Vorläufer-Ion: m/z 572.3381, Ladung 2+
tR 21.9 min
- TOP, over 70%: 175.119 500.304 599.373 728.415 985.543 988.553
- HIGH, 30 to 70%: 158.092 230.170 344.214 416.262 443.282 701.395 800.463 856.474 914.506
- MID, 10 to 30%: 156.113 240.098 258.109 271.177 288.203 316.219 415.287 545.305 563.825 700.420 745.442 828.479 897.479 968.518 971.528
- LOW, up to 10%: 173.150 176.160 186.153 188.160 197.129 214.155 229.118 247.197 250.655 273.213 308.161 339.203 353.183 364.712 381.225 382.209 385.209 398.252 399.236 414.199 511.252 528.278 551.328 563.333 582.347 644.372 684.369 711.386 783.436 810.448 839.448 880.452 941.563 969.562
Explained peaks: 175.119 y1+; 288.203 y2+; 416.262 y3+; 545.305 y4+; 644.372 y5+; 701.395 y6+; 800.463 y7+; 344.214 b1+; 443.282 b2+; 500.304 b3+; 599.373 b4+; 728.415 b5+; 856.474 b6+; 969.562 b7+; 158.092 y1-NH3+; 271.177 y2-NH3+; 398.252 y3-H2O+; 399.236 y3-NH3+; 528.278 y4-NH3+; 684.369 y6-NH3+; 783.436 y7-NH3+; 582.347 b4-NH3+; 711.386 b5-NH3+; 839.448 b6-NH3+; 316.219 a1+; 415.287 a2+; 700.420 a5+; 828.479 a6+; 941.563 a7+; 563.333 parent-H2O++; 563.825 parent-NH3++; 229.118 int(VE); 240.098 int(EQ-H2O); 258.109 int(EQ); 385.209 int(VGVE); 414.199 int(GVEQ); 230.170 intact tag
Potential peptides:
#1 (tmt)-NVGVEQLR | 99%
Modified residues: a TMT 6/10/11-plex tag on the N-terminus
Elemental formula: C46[13C]4H87N14[15N]O15
Precursor error: +0.5 ppm
Matched intensity: 72%
Bond coverage: 7 of 7
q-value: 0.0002
Protein: Phosphatidylglycerophosphatase and protein-tyrosine phosphatase 1 (Ptpmt1, P0C089)
Position in protein: 89-96
Species: Rattus norvegicus
Precursor neutral mass: 1142.662 Da
Stretches of unproven order: none

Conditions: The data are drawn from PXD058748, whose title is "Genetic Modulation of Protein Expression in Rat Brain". The analysed material came from Rattus norvegicus. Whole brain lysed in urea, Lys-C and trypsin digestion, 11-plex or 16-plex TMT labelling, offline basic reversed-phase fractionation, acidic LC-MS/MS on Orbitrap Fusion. The sample: material: whole brain. Proteins were cut into peptides with trypsin. The instrument was Orbitrap Fusion, and the fragmentation method was HCD.